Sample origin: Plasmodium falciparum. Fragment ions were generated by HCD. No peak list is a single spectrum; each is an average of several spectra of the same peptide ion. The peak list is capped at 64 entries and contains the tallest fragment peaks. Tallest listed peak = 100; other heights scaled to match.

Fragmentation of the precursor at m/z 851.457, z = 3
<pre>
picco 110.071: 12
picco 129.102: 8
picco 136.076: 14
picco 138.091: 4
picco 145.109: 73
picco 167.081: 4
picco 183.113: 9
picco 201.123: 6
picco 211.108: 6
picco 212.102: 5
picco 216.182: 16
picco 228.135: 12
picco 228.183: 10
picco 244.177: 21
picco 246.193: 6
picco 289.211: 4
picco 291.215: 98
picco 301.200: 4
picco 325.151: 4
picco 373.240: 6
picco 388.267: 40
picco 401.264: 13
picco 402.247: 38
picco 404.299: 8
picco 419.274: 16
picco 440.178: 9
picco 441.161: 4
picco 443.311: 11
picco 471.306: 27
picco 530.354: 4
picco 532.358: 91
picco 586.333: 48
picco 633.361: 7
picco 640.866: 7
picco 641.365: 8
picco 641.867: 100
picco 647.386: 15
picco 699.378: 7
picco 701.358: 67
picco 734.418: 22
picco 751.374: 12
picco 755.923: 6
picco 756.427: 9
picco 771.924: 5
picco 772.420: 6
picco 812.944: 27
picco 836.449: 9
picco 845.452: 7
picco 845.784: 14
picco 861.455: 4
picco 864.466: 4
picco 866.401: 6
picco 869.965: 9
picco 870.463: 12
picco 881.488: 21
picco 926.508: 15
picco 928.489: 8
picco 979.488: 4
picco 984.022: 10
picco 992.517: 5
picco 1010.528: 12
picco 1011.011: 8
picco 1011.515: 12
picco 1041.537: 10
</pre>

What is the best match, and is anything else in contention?
* [+144.1021]-VQVDDINNIDK[+144.1021]EFSDLQK[+144.1021] (confident)

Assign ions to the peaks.
y8²⁺ = 641.87, y1 = 291.22, y3 = 532.36, intact tag = 145.11, b5 = 701.36, b4 = 586.33, y2-NH3 = 402.25, y11²⁺ = 812.94, b3 = 471.31, y5 = 734.42, b1 = 244.18, y6 = 881.49, a1 = 216.18, y2 = 419.27, y4 = 647.39, y13²⁺ = 926.51, parent-NH3³⁺ = 845.78, y2-H2O = 401.26, int(QV) = 228.14, b15²⁺ isotope = 1011.52, y12²⁺ isotope = 870.46, y7 = 1010.53, a3 = 443.31, y14²⁺ = 984.02, y15²⁺ = 1041.54, b12²⁺ = 836.45, y12²⁺ = 869.97, y10²⁺ isotope = 756.43, b15²⁺ = 1011.01, b7 = 928.49, parent-H2O³⁺ = 845.45, y9²⁺ = 699.38, b11²⁺ isotope = 772.42, y10²⁺ = 755.92, y7-H2O = 992.52, b11²⁺ = 771.92, y12-NH3²⁺ = 861.46, y6-NH3 = 864.47

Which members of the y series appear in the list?
y1, y2, y3, y4, y5, y6, y7, y8, y9, y10, y11, y12, y13, y14 and y15.

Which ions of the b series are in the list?
b1, b3, b4, b5, b7, b11, b12 and b15.

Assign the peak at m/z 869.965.
That's y12²⁺ at m/z 869.965, in other words the last 12 residues (NNIDKEFSDLQK), charge 2+.